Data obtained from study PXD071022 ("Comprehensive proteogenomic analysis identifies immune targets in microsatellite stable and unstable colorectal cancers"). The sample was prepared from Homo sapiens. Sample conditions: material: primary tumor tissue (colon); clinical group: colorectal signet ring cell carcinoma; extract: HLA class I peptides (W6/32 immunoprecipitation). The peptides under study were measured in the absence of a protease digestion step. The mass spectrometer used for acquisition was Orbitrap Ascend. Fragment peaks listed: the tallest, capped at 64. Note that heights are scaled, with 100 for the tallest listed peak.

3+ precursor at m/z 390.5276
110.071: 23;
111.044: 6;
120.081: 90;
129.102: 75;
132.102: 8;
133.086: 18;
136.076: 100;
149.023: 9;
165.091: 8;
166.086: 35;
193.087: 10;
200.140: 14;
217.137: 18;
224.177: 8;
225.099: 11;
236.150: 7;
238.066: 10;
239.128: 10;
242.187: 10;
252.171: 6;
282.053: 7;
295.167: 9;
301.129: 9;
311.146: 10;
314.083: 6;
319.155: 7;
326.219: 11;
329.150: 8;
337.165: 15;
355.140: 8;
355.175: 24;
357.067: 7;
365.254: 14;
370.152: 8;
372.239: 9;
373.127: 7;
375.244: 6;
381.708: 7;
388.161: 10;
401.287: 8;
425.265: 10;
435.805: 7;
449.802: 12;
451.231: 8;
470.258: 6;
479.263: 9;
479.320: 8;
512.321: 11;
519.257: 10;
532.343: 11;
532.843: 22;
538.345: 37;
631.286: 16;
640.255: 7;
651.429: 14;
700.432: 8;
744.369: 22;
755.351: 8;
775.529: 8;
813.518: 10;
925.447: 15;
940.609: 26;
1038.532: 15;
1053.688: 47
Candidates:
1. MLDKYSHYL	98%
Mods: none
Formula: C54H80N12O15S
Calculated mass: 1168.5587 Da
Precursor error: +2.0 ppm
Matched intensity: 20%
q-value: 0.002
Protein's organism: Homo sapiens
Interpreted peaks:
* 110.07 = H immonium
* 132.10 = y1
* 136.08 = Y immonium
* 217.14 = a2
* 295.17 = y2
* 519.26 = y4
* 925.45 = y7
* 1038.53 = y8